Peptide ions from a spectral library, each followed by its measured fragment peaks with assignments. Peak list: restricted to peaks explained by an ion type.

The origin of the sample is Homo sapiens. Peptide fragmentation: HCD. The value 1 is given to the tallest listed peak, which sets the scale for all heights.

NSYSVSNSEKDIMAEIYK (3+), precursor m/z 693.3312
<pre>
[129.10 0.75] (y1-H2O)
[130.09 0.22] (y1-NH3)
[136.08 1.00] (immonium Y)
[147.11 0.33] (y1)
[159.11 0.10] (internal-SV-CO)
[174.09 0.35] (a2)
[184.07 0.07] (b2-H2O)
[185.06 0.06] (b2-NH3)
[187.11 0.07] (internal-SV)
[201.09 0.05] (internal-AE)
[201.12 0.09] (internal-DI-CO)
[202.08 0.37] (b2)
[215.14 0.07] (internal-EI-CO)
[223.11 0.22] (internal-SY-CO)
[229.12 0.05] (internal-DI)
[233.09 0.04] (internal-SY-H2O)
[240.13 0.07] (internal-EK-H2O)
[243.13 0.08] (internal-EI)
[251.10 0.13] (internal-SY)
[258.15 0.06] (internal-EK)
[292.16 0.08] (y2-H2O)
[310.18 0.40] (y2)
[347.14 0.07] (b3-H2O)
[348.12 0.06] (b3-NH3)
[365.14 0.11] (b3)
[423.26 0.09] (y3)
[552.30 0.06] (y4)
[623.34 0.06] (y5)
[754.38 0.09] (y6)
[982.49 0.11] (y8)
</pre>
Conf.: high, 99%

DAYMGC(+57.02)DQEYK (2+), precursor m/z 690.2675
<pre>
[102.06 0.01] (immonium E)
[104.05 0.05] (immonium M)
[129.10 0.07] (y1-H2O)
[130.09 0.03] (y1-NH3)
[136.08 1.00] (immonium Y)
[147.11 0.08] (y1)
[159.08 0.12] (a2)
[187.07 0.10] (b2)
[267.12 0.14] (internal-YM-CO)
[295.11 0.03] (internal-YM)
[310.18 0.08] (y2)
[322.14 0.02] (a3)
[350.13 0.23] (b3)
[421.21 0.02] (y3-H2O)
[515.70 0.01] (y8++)
[567.28 0.02] (y4)
[682.31 0.05] (y5)
[899.35 0.50] (y7)
[1030.40 0.29] (y8)
</pre>
Conf.: high, 99%

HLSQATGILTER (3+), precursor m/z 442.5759
<pre>
[110.07 0.20] (immonium H)
[158.09 0.03] (y1-NH3)
[175.12 0.29] (y1)
[201.12 0.04] (internal-LS)
[223.15 0.12] (a2)
[233.62 0.03] (b4++)
[251.15 0.26] (b2)
[259.65 0.04] (y4++)
[287.14 0.04] (y2-NH3)
[304.16 0.10] (y2)
[310.66 0.17] (b6-H2O++)
[320.17 0.05] (b3-H2O)
[338.18 0.07] (b3)
[339.17 0.12] (b7-H2O++)
[388.18 0.05] (y3-NH3)
[405.21 0.59] (y3)
[448.23 0.06] (b4-H2O)
[466.24 0.26] (b4)
[500.28 0.07] (y4-H2O)
[501.27 0.06] (y4-NH3)
[509.28 0.05] (a5)
[518.29 1.00] (y4)
[537.28 0.23] (b5)
[620.31 0.05] (b6-H2O)
[631.38 0.15] (y5)
[638.33 0.04] (b6)
[667.35 0.03] (a7)
[677.33 0.17] (b7-H2O)
[688.40 0.49] (y6)
[695.35 0.26] (b7)
[789.44 0.10] (y7)
[808.43 0.08] (b8)
</pre>
Conf.: high, 99%

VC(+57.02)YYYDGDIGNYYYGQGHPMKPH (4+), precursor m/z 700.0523
<pre>
[235.12 0.43] (y2-H2O)
[250.12 0.09] (internal-NY-CO)
[253.13 1.00] (y2)
[260.11 0.68] (b2)
[278.11 0.09] (internal-NY)
[279.10 0.07] (internal-YD)
[288.08 0.12] (internal-DGD)
[296.11 0.08] (internal-C(+57.02)Y-CO)
[299.14 0.59] (internal-YY-CO)
[324.10 0.11] (internal-C(+57.02)Y)
[327.13 0.30] (internal-YY)
[335.14 0.23] (internal-GNY)
[357.19 0.21] (internal-PMK)
[380.17 0.08] (internal-GQGH)
[423.17 0.46] (b3)
[451.15 0.21] (internal-YDGD)
[487.17 0.21] (internal-C(+57.02)YY)
[494.74 0.31] (y9++)
[558.24 0.12] (a4)
[576.27 0.48] (y10++)
[586.23 0.30] (b4)
[609.32 0.94] (y5)
[657.80 0.87] (y11++)
[739.34 0.34] (y12++)
[749.30 0.21] (b5)
[796.35 0.20] (y13++)
[816.36 0.43] (y14-NH3++)
[824.87 0.76] (y14++)
[988.48 0.43] (y9)
[1036.37 0.36] (b8)
[1151.54 0.24] (y10)
[1152.54 0.24] (y10 isotope)
</pre>
Conf.: high, 99%